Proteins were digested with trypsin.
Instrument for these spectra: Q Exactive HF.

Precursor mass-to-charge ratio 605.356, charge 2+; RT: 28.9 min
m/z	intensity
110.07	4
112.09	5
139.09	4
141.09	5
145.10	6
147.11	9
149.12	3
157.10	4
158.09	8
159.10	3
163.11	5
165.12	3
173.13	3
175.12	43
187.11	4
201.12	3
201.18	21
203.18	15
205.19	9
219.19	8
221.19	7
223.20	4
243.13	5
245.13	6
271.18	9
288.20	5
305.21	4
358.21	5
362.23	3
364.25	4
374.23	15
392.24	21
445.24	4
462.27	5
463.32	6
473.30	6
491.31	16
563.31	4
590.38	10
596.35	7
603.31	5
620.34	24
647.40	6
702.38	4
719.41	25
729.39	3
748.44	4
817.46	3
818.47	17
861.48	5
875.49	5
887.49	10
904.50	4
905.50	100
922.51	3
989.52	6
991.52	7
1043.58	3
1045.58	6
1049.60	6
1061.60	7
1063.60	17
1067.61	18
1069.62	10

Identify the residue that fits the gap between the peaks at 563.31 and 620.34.
The two peaks differ by 57.03; this matches glycine (G), residue mass 57.02.

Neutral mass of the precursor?
Neutral mass = 2 × (m/z − 1.00728) = 1208.697 Da.

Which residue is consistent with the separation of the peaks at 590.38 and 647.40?
Gap: 57.02 | Match: glycine (G) | Residue mass: 57.02

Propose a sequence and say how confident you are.
[iTRAQ8plex]-SVVGTSSLR
Chance of being right: 0.99
Competing matches: none found

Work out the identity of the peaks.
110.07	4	?
112.09	5	imm R-NH3
139.09	4	?
141.09	5	?
145.10	6	?
147.11	9	?
149.12	3	?
157.10	4	int(VG)
158.09	8	y1-NH3
159.10	3	?
163.11	5	?
165.12	3	?
173.13	3	int(SL-CO)
175.12	43	y1
187.11	4	?
201.12	3	int(SL)
201.18	21	?
203.18	15	?
205.19	9	?
219.19	8	?
221.19	7	?
223.20	4	?
243.13	5	?
245.13	6	?
271.18	9	y2-NH3
288.20	5	y2
305.21	4	?
358.21	5	y3-NH3
362.23	3	?
364.25	4	a1
374.23	15	?
392.24	21	b1
445.24	4	y4-NH3
462.27	5	y4
463.32	6	a2
473.30	6	b2-H2O
491.31	16	b2
563.31	4	y5
590.38	10	b3
596.35	7	parent-H2O^2
603.31	5	y6-NH3
620.34	24	y6
647.40	6	b4
702.38	4	y7-NH3
719.41	25	y7
729.39	3	?
748.44	4	b5
817.46	3	b6-H2O
818.47	17	y8
861.48	5	?
875.49	5	?
887.49	10	?
904.50	4	b7-H2O
905.50	100	?
922.51	3	b7
989.52	6	?
991.52	7	?
1043.58	3	?
1045.58	6	?
1049.60	6	?
1061.60	7	?
1063.60	17	?
1067.61	18	?
1069.62	10	?

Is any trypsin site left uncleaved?
No missed sites.